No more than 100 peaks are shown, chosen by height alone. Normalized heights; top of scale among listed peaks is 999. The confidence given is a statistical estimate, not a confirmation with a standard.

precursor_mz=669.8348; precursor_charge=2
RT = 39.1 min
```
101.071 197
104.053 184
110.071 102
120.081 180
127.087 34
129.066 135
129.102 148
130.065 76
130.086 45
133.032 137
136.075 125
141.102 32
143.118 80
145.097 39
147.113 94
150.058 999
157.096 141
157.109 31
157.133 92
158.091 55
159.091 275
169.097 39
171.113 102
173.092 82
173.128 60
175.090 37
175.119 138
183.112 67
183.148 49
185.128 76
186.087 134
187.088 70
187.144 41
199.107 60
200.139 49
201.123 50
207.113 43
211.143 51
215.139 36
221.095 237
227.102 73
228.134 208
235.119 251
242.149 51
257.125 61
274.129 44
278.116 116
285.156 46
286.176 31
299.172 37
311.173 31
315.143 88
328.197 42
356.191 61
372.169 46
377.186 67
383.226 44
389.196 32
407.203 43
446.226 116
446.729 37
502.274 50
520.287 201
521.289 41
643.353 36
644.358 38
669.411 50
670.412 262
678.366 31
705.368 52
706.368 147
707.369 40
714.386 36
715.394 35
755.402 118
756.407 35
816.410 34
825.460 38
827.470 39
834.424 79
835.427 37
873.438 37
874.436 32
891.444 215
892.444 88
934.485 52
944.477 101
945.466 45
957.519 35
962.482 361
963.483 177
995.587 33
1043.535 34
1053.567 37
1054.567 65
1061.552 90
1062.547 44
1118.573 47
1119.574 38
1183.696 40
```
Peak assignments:
y1: 150.058
b9: 962.482
imm(W): 159.091
b2: 235.119
y2: 221.095
b8: 891.444
int(GAV): 228.134
b5: 520.287
imm(Q): 101.071
imm(M): 104.053
b9 M+1: 963.483
int(VG-CO): 129.102
b6: 706.368
int(VG): 157.096
int(GA): 129.066
int(QG): 186.087
b8++: 446.226
y3: 278.116
imm(H): 110.071
int(AV): 171.113
b9-H2O: 944.477
int(AL-CO): 157.133
b10: 1061.552
int(WQ): 315.143
b8 M+1: 892.444
int(TA): 173.092
int(AV-CO): 143.118
b7: 834.424
int(AL): 185.128
y4: 377.186
int(QGA): 257.125
int(QGAV): 356.191
int(PT): 199.107
int(QG-CO): 158.091
a9: 934.485
b5-H2O: 502.274
b11: 1118.573
int(GAVG): 285.156
int(WQG): 372.169
int(PTAL): 383.226
b10 M+1: 1062.547
b4: 407.203
b5 M+1: 521.289
b6 M+1: 707.369
int(TA-CO): 145.097
b11 M+1: 1119.574
b8++ M+1: 446.729
b7 M+1: 835.427
b8-H2O: 873.438
int(AVGA): 299.172
b7-H2O: 816.410
b10-H2O: 1043.535
b4-H2O: 389.196
b8-H2O M+1: 874.436
a6: 678.366
int(TAL): 286.176
Sequence: HPTALWQGAVGAM
Assignment confidence: 0.99
Modified residues: none
Elemental formula: C60H91N17O16S
Calculated mass: 1337.6550 Da
Matched intensity: 70%
Cleavages seen: 10 of 12
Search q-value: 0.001
From protein: Mitochondrial carrier protein (PCOR1329_LOCUS81173, A0ABN9Y2V0)
Residues: 156-168
Neutral mass: 1337.655 Da
Order not fixed by the main ion series: H1-P2, T3-A4

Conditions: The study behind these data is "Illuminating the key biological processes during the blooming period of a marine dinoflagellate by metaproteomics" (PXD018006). Sample: Prorocentrum donghaiense. Sample details: material: cells (field phytoplankton); setting: coastal sea, dinoflagellate bloom area; extract: tryptic peptides, high-pH reversed-phase fraction. Enzymatic digestion was performed using trypsin. Acquisition details: instrument Q Exactive HF, fragmentation HCD.